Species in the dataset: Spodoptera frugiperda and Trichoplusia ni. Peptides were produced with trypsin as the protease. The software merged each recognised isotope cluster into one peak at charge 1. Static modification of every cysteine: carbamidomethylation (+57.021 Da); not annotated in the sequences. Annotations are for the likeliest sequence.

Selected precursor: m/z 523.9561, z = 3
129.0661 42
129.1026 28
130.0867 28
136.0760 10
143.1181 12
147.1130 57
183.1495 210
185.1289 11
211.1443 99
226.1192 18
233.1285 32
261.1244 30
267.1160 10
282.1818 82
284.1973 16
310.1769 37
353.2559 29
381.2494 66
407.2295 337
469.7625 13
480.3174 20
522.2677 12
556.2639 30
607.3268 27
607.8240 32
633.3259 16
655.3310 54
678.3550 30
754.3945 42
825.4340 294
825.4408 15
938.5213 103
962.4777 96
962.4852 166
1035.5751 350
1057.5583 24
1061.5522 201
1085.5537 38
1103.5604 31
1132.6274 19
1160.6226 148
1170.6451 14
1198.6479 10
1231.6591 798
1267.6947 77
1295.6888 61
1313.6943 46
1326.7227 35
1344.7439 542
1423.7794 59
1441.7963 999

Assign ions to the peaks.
{"y(1)": 147.11, "y(2)": 310.18, "y(3)": 407.23, "y(5)": 678.36, "y(6)": 825.43, "y(7)": 962.49, "y(8)": 1061.55, "y(9)": 1160.62, "y(10)": 1231.66, "y(11)": 1344.74, "y(12)": 1441.80, "b(2)": 129.07, "b(3)": 226.12, "y(1)-H2O": 129.10, "y(1)-NH3": 130.09, "y(10)-H2O^2": 607.33, "y(10)-NH3^2": 607.82, "y(11)-H2O": 1326.72, "y(12)-H2O": 1423.78, "int PL-CO": 183.15, "int LA": 185.13, "int PL": 211.14, "int PY-CO": 233.13, "int PY": 261.12, "int APL": 282.18, "int LAV": 284.20, "int PLAV": 381.25, "int PLAVV": 480.32, "int HFRD": 556.26, "imm. Y": 136.08}

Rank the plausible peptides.
#1 GAPLAVVHFRDPYK: 0.99

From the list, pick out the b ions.
b2 and b3.